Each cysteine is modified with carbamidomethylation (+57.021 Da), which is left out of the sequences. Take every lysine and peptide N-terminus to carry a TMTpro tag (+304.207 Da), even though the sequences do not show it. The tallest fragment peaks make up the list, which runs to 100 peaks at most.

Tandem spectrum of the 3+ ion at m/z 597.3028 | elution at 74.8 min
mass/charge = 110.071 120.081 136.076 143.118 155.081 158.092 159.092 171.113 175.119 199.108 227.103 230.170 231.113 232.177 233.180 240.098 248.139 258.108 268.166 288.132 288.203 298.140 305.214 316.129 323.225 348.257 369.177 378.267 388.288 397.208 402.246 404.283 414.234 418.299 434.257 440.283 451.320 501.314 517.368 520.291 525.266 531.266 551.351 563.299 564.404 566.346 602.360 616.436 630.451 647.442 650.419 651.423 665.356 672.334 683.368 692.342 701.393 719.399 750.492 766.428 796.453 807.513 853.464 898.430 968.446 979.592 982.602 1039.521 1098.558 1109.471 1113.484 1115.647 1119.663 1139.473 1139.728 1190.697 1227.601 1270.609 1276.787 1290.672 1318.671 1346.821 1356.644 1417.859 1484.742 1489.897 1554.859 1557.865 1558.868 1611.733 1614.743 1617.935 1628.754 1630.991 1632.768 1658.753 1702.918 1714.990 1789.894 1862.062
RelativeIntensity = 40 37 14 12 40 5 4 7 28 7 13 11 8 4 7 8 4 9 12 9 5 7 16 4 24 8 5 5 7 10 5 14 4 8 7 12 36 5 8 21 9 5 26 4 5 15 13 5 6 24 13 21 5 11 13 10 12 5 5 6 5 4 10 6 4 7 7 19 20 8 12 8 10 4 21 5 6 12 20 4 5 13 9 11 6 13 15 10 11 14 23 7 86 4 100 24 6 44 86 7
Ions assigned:
m/z 175.119: y1+
m/z 520.291: y4+
m/z 1098.558: y9+
m/z 1227.601: y10+
m/z 1356.644: y11+
m/z 434.257: b1+
m/z 563.299: b2+
m/z 692.342: b3+
m/z 1270.609: b8+
m/z 1484.742: b10+
m/z 158.092: y1-NH3+
m/z 968.446: y8-NH3+
m/z 1789.894: parent+
m/z 305.214: cleaved tag
Match: EEELSLQDITMR plus a sodium ion in place of a proton (+21.982 Da), site not determined (0.40); else something else (0.60)
Neutral mass: 1788.887 Da

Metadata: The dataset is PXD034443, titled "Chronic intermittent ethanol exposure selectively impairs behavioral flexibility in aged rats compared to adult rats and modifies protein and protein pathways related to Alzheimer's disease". Sampled organism(s): Rattus norvegicus. The sample: material: hippocampus; time: aged (70 weeks old at start); tmt mix: ethanol gavage and water gavage rats; fraction: 11. Proteolysis was carried out with trypsin. Measured on Q Exactive HF.